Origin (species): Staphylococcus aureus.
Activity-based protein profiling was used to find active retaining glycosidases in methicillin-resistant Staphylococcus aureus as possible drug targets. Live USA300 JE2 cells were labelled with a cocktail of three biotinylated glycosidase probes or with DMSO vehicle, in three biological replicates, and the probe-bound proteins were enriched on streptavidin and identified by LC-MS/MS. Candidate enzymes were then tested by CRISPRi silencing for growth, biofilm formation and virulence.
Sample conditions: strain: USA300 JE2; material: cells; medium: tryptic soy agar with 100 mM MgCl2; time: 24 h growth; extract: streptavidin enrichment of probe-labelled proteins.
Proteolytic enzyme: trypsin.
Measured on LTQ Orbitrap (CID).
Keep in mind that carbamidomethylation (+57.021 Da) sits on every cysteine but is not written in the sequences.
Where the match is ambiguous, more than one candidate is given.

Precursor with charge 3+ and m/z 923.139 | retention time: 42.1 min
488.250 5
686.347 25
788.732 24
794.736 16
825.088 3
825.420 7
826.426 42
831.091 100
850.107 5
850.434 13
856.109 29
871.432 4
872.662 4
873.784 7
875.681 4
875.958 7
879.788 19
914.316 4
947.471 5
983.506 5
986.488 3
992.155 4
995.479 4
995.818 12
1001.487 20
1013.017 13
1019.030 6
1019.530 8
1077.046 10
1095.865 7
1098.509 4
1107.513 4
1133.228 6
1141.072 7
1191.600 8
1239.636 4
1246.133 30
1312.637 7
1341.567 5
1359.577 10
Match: YLPEDIATNPHLELIENESVETLK
Assignment confidence: low, 60%
Annotation: 831.09 y22^3, 875.96 y15^2, 983.51 y17^2, 1019.03 y18^2, 1019.53 y18^2 isotope, 1246.13 y22^2